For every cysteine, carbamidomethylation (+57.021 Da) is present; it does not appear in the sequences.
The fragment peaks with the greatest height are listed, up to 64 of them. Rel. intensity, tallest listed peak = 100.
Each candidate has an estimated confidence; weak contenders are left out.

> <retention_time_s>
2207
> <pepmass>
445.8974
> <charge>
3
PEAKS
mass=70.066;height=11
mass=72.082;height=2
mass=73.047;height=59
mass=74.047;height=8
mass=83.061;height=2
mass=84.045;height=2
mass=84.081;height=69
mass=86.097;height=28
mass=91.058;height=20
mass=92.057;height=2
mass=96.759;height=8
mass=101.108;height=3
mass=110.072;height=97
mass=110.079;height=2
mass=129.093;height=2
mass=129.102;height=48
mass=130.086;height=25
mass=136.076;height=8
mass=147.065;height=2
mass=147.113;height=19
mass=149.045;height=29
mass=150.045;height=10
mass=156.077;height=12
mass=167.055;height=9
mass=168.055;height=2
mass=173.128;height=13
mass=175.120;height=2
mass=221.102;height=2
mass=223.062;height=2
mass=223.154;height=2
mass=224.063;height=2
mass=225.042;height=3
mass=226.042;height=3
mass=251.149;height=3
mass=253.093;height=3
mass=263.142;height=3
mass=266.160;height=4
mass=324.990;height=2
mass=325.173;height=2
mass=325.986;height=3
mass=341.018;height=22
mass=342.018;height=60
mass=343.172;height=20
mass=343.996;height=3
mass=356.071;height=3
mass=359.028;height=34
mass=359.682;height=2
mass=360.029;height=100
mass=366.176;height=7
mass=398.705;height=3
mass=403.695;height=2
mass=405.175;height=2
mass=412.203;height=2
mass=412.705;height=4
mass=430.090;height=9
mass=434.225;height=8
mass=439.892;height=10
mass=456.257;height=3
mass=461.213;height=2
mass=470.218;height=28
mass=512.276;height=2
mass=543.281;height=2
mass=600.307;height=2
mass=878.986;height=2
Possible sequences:
* RADLSGSHDIHK, probability 99%
Modified residues: none | Elemental formula: C55H90N20O19 | Theoretical neutral mass: 1334.6691 Da | Share of listed intensity explained: 44% | Bond coverage: 8 of 11 | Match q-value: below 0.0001 | Protein: SH3 domain-containing protein (TRIADDRAFT_59818, B3S6I6) | Position in protein: 1174-1185 | Neutral mass: 1334.670 Da
Fragment matches:
| m/z | ion |
|---|---|
| 147.113 | y1 +K |
| 512.276 | y4 +DIH |
| 325.173 | y5^2 +H |
| 343.172 | b3 +RAD |
| 456.257 | b4 +L |
| 543.281 | b5 +S |
| 600.307 | b6 +G |
| 412.705 | b8^2 +SH |
| 470.218 | b9^2 +D |
| 129.102 | y1-H2O |
| 130.086 | y1-NH3 |
| 266.160 | y2-H2O |
| 359.682 | y6-H2O^2 |
| 263.142 | b5-H2O^2 |
| 403.695 | b8-H2O^2 |
| 461.213 | b9-H2O^2 |
| 439.892 | parent-H2O^3 |
| 366.176 | internal HDI |
| 84.081 | imm K-NH3 |
| 86.097 | imm L/I |
| 101.108 | imm K |
| 110.072 | imm H |

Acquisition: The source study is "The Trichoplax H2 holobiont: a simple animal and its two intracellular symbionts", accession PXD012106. organism=Trichoplax sp. H2. Experimental condition: material: whole animals. The digest was prepared with trypsin. MS2 spectra: HCD, acquired on Q Exactive.